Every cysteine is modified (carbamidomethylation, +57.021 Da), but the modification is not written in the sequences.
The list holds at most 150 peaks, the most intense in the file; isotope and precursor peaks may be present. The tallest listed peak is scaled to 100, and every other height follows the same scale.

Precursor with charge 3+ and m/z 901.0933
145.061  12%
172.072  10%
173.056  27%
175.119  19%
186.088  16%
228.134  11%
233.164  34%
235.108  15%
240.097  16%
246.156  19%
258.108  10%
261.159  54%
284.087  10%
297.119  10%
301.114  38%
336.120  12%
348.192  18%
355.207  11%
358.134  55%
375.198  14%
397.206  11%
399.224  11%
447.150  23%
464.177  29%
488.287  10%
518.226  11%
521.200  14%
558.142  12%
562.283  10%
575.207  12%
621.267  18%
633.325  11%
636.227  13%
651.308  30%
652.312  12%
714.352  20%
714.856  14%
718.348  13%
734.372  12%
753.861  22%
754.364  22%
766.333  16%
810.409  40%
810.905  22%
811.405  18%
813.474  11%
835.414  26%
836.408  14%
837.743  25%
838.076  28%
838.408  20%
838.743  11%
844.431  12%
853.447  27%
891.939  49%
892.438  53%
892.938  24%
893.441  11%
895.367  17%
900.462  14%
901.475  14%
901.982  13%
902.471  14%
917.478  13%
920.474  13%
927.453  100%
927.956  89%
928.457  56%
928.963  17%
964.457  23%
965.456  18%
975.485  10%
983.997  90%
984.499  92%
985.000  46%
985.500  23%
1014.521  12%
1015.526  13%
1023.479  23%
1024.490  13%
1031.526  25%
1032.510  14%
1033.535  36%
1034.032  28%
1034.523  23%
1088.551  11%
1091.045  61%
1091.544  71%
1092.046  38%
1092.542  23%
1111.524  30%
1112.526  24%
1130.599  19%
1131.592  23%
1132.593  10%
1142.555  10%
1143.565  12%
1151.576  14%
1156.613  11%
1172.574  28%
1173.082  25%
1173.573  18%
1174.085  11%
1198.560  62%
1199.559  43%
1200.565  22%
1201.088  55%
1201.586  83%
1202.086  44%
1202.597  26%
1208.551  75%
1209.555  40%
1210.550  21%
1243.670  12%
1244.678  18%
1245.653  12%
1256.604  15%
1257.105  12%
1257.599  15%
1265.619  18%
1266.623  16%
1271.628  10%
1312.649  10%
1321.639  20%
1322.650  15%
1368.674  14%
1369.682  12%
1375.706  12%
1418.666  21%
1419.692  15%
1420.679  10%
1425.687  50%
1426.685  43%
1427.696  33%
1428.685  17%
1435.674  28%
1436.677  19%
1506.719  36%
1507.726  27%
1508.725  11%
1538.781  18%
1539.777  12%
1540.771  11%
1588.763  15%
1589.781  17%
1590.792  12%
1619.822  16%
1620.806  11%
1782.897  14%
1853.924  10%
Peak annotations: 145.06 -> a1 | 173.06 -> b1 | 175.12 -> y1 | 186.09 -> internal-QG | 228.13 -> internal-NI | 235.11 -> internal-AY | 246.16 -> y2 | 284.09 -> b2-NH3 | 301.11 -> b2 | 336.12 -> internal-GYD | 348.19 -> internal-IAY | 358.13 -> b3 | 375.20 -> y3 | 399.22 -> internal-DVIA | 464.18 -> internal-QGYD | 521.20 -> b4 | 636.23 -> b5 | 651.31 -> y5 | 652.31 -> y5 M+1 | 718.35 -> y12++ | 753.86 -> y13++ | 754.36 -> y13++ M+1 | 766.33 -> y6 | 810.41 -> y14++ | 810.91 -> y14++ M+1 | 811.41 -> y14++ M+2 | 891.94 -> y15++ | 892.44 -> y15++ M+1 | 892.94 -> y15++ M+2 | 893.44 -> y15++ M+3 | 895.37 -> y7 | 927.45 -> y16++ | 927.96 -> y16++ M+1 | 928.46 -> y16++ M+2 | 928.96 -> y16++ M+3 | 975.49 -> y17-NH3++ | 984.00 -> y17++ | 984.50 -> y17++ M+1 | 985.00 -> y17++ M+2 | 985.50 -> y17++ M+3 | 1023.48 -> y8 | 1024.49 -> y8 M+1 | 1033.54 -> y18++ | 1034.03 -> y18++ M+1 | 1091.05 -> y19++ | 1091.54 -> y19++ M+1 | 1092.05 -> y19++ M+2 | 1092.54 -> y19++ M+3 | 1172.57 -> y20++ | 1173.08 -> y20++ M+1 | 1201.09 -> y21++ | 1201.59 -> y21++ M+1 | 1202.09 -> y21++ M+2 | 1202.60 -> y21++ M+3 | 1208.55 -> y10 | 1209.56 -> y10 M+1 | 1210.55 -> y10 M+2 | 1256.60 -> y22-NH3++ | 1257.11 -> y22-NH3++ M+1 | 1257.60 -> y22-NH3++ M+2 | 1321.64 -> y11 | 1322.65 -> y11 M+1 | 1418.67 -> y12-NH3 | 1435.67 -> y12 | 1436.68 -> y12 M+1 | 1506.72 -> y13 | 1507.73 -> y13 M+1 | 1508.73 -> y13 M+2 | 1619.82 -> y14 | 1853.92 -> y16
Proposed sequence: (+43.01)-EQGYDVIAYLANIGQKEDFEEAR
Conf.: very strong, 99%
Competing matches: none close
Modified residues: carbamylation on the N-terminus
Error: -3.2 ppm
Matched intensity: 60%
Cleavages seen: 20 of 22
Taxon: Homo sapiens
Neutral mass: 2700.258 Da

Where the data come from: Derived from Homo sapiens. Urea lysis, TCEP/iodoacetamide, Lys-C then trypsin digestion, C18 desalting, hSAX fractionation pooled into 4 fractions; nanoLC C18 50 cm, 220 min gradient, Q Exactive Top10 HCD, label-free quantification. Experimental condition: strain: NB4; material: cells; medium: RPMI-1640; method: label-free nanoLC-MS/MS, Q Exactive, Top10 HCD. Cleavage enzyme: trypsin. MS2 fragmentation method: HCD.